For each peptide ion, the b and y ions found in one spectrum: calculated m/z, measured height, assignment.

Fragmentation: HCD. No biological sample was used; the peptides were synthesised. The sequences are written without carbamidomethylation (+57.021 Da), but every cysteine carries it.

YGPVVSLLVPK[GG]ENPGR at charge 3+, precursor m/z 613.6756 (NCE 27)
221.092	3	b_2
318.145	1	b_3
329.193	3	y_3
417.213	2	b_4
443.236	3	y_4
456.238	100	y_7++
505.773	11	y_8++
516.282	4	b_5
572.279	5	y_5
603.314	1	b_6
662.373	2	y_11++
711.907	3	y_12++
716.398	4	b_7
809.967	2	y_14++
814.417	2	y_6
829.482	7	b_8
838.478	2	y_15++
911.469	41	y_7
928.550	2	b_9
1010.538	5	y_8
1123.622	2	y_9

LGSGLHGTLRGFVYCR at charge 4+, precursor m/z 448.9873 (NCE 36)
171.113	4	b_2
175.119	12	y_1
335.150	4	y_2
455.900	38	y_11+++
498.213	11	y_3
512.602	2	y_13+++
535.782	5	y_8++
541.612	3	y_14+++
560.619	5	y_15+++
586.306	9	y_9++
597.281	8	y_4
614.816	100	y_10++
683.346	69	y_11++
739.888	7	y_12++
744.350	3	y_5
768.399	12	y_13++
801.371	15	y_6

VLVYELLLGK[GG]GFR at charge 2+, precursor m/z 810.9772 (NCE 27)
175.119	7	y_1
213.160	34	b_2
312.228	20	b_3
322.187	6	y_2
379.209	25	y_3
475.292	4	b_4
509.314	1	y_8++
573.835	1	y_9++
604.334	14	b_5
621.347	15	y_4
655.367	14	y_10++
678.368	100	y_5
704.901	18	y_11++
717.418	27	b_6
761.443	3	y_12++
791.452	62	y_6
830.502	28	b_7
904.536	47	y_7
943.586	12	b_8
1000.608	3	b_9
1017.620	34	y_8
1146.663	28	y_9
1242.746	4	b_10
1309.726	38	y_10
1408.795	14	y_11
1446.836	1	b_12

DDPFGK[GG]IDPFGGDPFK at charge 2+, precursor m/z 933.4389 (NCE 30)
147.113	6	y_1
231.061	3	b_2
294.181	4	y_2
328.114	22	b_3
391.234	47	y_3
475.182	8	b_4
506.261	4	y_4
532.204	10	b_5
563.282	4	y_5
620.304	13	y_6
667.841	3	y_11++
696.351	9	y_12++
767.372	5	y_7
769.886	4	y_13++
774.342	17	b_6
818.412	100	y_14++
864.425	88	y_8
875.925	6	y_15++
887.426	11	b_7
979.452	48	y_9
1002.453	14	b_8
1092.536	41	y_10
1246.574	7	b_10
1334.674	7	y_11
1391.695	20	y_12
1475.644	3	b_13
1538.764	4	y_13

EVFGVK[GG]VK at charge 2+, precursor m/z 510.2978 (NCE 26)
147.113	10	y_1
229.118	41	b_2
246.181	12	y_2
322.708	2	y_5++
376.187	3	b_3
396.242	81	y_6++
433.208	4	b_4
445.777	4	y_7++
488.319	75	y_3
532.277	2	b_5
587.388	20	y_4
644.409	81	y_5
791.477	100	y_6
890.546	1	y_7

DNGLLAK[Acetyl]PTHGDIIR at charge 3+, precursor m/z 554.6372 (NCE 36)
175.119	8	y_1
230.077	27	b_2
287.099	34	b_3
288.203	2	y_2
355.701	19	y_6++
400.183	3	b_4
401.287	11	y_3
406.225	8	y_7++
454.751	30	y_8++
516.314	2	y_4
539.804	22	y_9++
573.336	20	y_5
575.322	9	y_10++
631.864	9	y_11++
688.406	1	y_12++
710.394	17	y_6
811.442	10	y_7
908.495	100	y_8
1078.600	5	y_9
1149.637	4	y_10

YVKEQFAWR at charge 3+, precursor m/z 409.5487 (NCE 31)
175.119	38	y_1
216.621	2	y_3++
263.139	12	b_2
361.198	73	y_2
432.235	100	y_3
482.754	85	y_7++
520.277	10	b_4
532.288	30	y_8++
579.304	48	y_4
648.335	10	b_5
707.362	38	y_5
836.405	88	y_6
964.500	5	y_7

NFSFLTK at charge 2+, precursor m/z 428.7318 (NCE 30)
147.113	31	y_1
248.160	74	y_2
262.119	13	b_2
349.151	2	b_3
361.245	35	y_3
371.710	2	y_6++
508.313	51	y_4
595.345	100	y_5
742.413	20	y_6

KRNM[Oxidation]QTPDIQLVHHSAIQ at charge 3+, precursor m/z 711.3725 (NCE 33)
147.076	100	y_1
260.160	24	y_2
285.203	3	b_2
337.674	2	b_5++
388.198	10	b_6++
418.230	1	y_4
436.724	2	b_7++
452.754	2	y_8++
494.237	41	b_8++
546.282	9	b_4
550.779	11	b_9++
555.289	14	y_5
573.325	2	y_10++
614.809	18	b_10++
671.351	10	b_11++
674.340	6	b_5
679.365	5	y_12++
692.347	13	y_6
720.885	6	b_12++
775.388	12	b_6
789.414	12	b_13++
791.416	8	y_7
857.944	6	b_14++
901.460	7	b_15++
904.500	8	y_8
924.457	5	y_16++
936.979	11	b_16++
987.468	10	b_8
993.521	5	b_17++
1032.558	3	y_9
1100.552	4	b_9
1145.643	2	y_10
1440.763	2	b_12

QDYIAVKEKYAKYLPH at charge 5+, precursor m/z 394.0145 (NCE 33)
156.077	100	y_1
244.093	9	b_2
253.130	89	y_2
329.190	4	y_5++
364.708	1	y_6++
366.214	9	y_3
407.156	1	b_3
426.240	4	y_10+++
446.240	3	y_7++
459.263	4	y_11+++
482.942	7	y_12+++
510.287	2	y_8++
529.277	8	y_4
574.809	4	y_9++
638.856	10	y_10++
657.372	6	y_5
688.390	3	y_11++
723.909	2	y_12++
728.409	4	y_6
891.472	3	y_7
1019.567	1	y_8

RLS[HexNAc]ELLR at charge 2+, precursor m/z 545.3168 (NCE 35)
175.119	100	y_1
270.192	2	b_2
288.203	4	y_2
401.287	22	y_3
530.330	2	y_4
689.346	15	b_4
802.430	13	b_5
820.441	6	y_5
915.515	29	b_6
933.525	22	y_6

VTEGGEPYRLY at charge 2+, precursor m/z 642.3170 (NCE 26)
182.081	6	y_1
201.123	29	b_2
295.165	5	y_2
330.166	2	b_3
356.195	7	y_5++
387.187	3	b_4
444.209	3	b_5
451.266	6	y_3
495.238	4	b_9++
542.259	6	y_9++
551.780	4	b_10++
573.251	9	b_6
592.783	13	y_10++
614.330	3	y_4
711.382	100	y_5
840.425	10	y_6
897.446	19	y_7
954.468	68	y_8
989.469	6	b_9
1083.510	61	y_9
1102.553	3	b_10
1184.558	15	y_10

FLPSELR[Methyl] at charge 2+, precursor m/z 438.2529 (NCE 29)
189.135	10	y_1
261.160	10	b_2
302.219	13	y_2
308.177	82	y_5++
431.261	7	y_3
518.293	27	y_4
615.346	100	y_5